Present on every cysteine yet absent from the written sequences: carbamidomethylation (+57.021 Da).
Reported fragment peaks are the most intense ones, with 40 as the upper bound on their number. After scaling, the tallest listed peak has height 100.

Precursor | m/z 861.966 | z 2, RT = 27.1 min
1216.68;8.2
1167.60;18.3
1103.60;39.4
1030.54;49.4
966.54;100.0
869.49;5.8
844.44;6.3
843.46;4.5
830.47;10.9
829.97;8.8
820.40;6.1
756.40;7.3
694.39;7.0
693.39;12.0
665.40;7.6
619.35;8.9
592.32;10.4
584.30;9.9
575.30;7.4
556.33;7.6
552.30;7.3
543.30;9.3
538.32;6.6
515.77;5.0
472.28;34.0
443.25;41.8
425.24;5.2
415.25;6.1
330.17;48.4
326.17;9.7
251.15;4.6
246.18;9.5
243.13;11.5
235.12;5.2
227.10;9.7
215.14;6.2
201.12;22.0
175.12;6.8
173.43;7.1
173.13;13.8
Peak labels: 173.13 = a2 | 175.12 = y1 | 201.12 = b2 | 215.14 = internal EL-CO | 235.12 = internal HP | 243.13 = internal EL | 251.15 = internal IH | 330.17 = b3 | 415.25 = a4 | 425.24 = b4-H2O | 443.25 = b4 | 515.77 = y9 2+ | 538.32 = b5-H2O | 552.30 = b10-H2O 2+ | 556.33 = b5 | 575.30 = y10-H2O 2+ | 584.30 = y10 2+ | 665.40 = a6 | 693.39 = b6 | 756.40 = y7-CH4SO | 820.40 = y7 | 829.97 = p-CH4SO 2+ | 830.47 = p-CH4SO 2+ 13C | 869.49 = y8-CH4SO | 966.54 = y9-CH4SO | 1030.54 = y9 | 1103.60 = b10-H2O | 1167.60 = y10 | 1216.68 = y11-CH4SO
Best match: TVELIHPIAM[Oxidation]EQGLR, very strong, 99%
Molecular formula: C75H127N21O23S; Calculated mass: 1721.9134 Da; Bonds covered: 7 of 14; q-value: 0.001; Protein's organism: Fusobacterium nucleatum; Precursor neutral mass: 1721.917 Da; Specificity: one end was not made by the enzyme

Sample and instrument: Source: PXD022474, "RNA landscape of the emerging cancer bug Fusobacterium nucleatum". Biological source: Fusobacterium nucleatum subsp. nucleatum ATCC 23726. The sample: strain: ATCC 23726. Cleavage enzyme: trypsin. Tandem mass spectra were obtained on Orbitrap Fusion by means of HCD fragmentation.